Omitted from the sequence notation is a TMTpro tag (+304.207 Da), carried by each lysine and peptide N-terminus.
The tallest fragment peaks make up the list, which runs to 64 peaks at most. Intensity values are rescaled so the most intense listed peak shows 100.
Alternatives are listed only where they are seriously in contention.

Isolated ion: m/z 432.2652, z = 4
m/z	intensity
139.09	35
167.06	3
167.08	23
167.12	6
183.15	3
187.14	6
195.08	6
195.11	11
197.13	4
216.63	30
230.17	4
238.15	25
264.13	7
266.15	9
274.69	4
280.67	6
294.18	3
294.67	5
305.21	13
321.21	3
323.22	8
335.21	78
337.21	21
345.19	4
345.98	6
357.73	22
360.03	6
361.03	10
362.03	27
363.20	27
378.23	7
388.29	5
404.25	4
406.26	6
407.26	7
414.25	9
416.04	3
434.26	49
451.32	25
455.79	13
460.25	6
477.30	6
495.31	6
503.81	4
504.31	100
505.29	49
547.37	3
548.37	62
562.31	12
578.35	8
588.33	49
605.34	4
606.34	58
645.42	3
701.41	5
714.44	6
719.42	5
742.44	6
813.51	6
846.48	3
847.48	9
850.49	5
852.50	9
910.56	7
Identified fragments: [(451.32, "y1 +K"), (548.37, "y2 +P"), (274.69, "y2^2+"), (645.42, "y3 +P"), (323.22, "y3^2+"), (714.44, "y4 +S[Dehydrated]"), (357.73, "y4^2+"), (813.51, "y5 +V"), (407.26, "y5^2+"), (910.56, "y6 +P"), (455.79, "y6^2+"), (504.31, "y7^2+ +P"), (434.26, "b1 +E"), (505.29, "b2 +A"), (606.34, "b3 +T"), (719.42, "b4 +L"), (495.31, "y7-18^2+"), (588.33, "b3-18"), (701.41, "b4-18"), (406.26, "a1"), (477.30, "a2"), (578.35, "a3"), (139.09, "int(S[Dehydrated]P-28)"), (167.08, "int(S[Dehydrated]P)"), (167.12, "int(PP-28)"), (195.11, "int(PP)"), (197.13, "int(PV)"), (264.13, "int(S[Dehydrated]PP)"), (266.15, "int(PVS[Dehydrated])"), (294.18, "int(PPV)"), (363.20, "int(PPVS[Dehydrated])"), (460.25, "int(PPVS[Dehydrated]P)"), (305.21, "whole tag")]
Best candidate: EATLPPVS[Dehydrated]PPK
How sure: very likely
Close rivals: none in contention
Modified residues: dehydration on S8
Molecular formula: C68[13C]14H134N14[15N]4O21
Calculated monoisotopic mass: 1725.0322 Da
Precursor error: -0.3 ppm
Share of listed intensity explained: 67%
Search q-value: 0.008
Neutral mass: 1725.032 Da
Order not shown by the fragments: none

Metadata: Enzymatic digestion was performed using trypsin. Acquired with HCD fragmentation.